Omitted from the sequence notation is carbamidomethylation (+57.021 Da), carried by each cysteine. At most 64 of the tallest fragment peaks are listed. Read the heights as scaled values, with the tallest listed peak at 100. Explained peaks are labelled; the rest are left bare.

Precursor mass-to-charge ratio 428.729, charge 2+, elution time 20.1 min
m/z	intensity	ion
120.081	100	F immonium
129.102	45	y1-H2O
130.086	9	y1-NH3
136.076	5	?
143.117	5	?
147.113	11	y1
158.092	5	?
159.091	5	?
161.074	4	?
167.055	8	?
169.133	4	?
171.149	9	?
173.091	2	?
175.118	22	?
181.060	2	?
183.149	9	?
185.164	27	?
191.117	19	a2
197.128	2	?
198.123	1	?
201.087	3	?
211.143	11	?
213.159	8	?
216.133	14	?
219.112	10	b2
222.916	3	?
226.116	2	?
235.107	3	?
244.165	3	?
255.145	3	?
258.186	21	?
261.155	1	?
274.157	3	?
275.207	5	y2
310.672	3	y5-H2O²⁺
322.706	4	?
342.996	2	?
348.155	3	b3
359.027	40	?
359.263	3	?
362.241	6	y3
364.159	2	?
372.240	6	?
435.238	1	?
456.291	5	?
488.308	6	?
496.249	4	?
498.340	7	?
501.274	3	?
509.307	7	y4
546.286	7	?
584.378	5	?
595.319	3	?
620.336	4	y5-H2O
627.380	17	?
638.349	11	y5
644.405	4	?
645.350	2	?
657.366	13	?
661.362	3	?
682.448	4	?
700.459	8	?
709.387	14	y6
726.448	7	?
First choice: FAEFSKK
Assignment confidence: high
Alternatives: n/a
Molecular formula: C41H61N9O11 | Monoisotopic mass: 855.4491 Da | Share of listed intensity explained: 42% | Backbone bonds with an ion: 6 of 6 | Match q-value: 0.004 | Peptide ends: one end was not made by the enzyme | Stretches of unproven order: none

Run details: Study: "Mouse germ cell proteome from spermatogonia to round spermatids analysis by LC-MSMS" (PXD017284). Sampled organism(s): Mus musculus. Experimental condition: material: male germ cells; fraction: fraction 4. The enzyme used for digestion was trypsin. Fragment spectra were generated by HCD and measured on Q Exactive HF.